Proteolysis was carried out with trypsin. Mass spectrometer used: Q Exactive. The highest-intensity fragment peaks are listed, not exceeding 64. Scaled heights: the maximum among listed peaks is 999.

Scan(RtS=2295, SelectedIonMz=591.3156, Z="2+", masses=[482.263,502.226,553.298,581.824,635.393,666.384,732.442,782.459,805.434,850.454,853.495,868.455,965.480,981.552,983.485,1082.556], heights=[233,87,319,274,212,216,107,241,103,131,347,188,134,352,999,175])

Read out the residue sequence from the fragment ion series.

In neutral form, the 2+ precursor at m/z 591.3156 has a mass of 1180.617 Da.

y ladder, read from the C-terminal end, beginning with water plus a proton (19.018):
y? 482.263: +463.245 = a gap of unknown composition
y? 553.298: +71.035 = A
y? 666.384: +113.086 = L/I
y? 868.455: +202.071 = a gap (could be A + M, or D + S, in either order)
y? 983.485: +115.030 = D
y? 1082.556: +99.071 = V
Difference between MH+ and the last y ion: 99.07 = V

So far the sequence reads VVD{202.071}LA{463.245}, with masses in place of the unread parts. L = Leu or Ile.

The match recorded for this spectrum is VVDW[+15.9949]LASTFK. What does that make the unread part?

- W[+15.9949]: calculated 202.074, observed 202.071
- STFK: calculated 463.243, observed 463.245
The peptide's calculated mass is 1180.613 Da.

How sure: 0.90
Annotated peaks: 482.263 = y4 | 553.298 = y5 | 666.384 = y6 | 868.455 = y7 | 983.485 = y8 | 1082.556 = y9 | 850.454 = y7-H2O | 965.480 = y8-H2O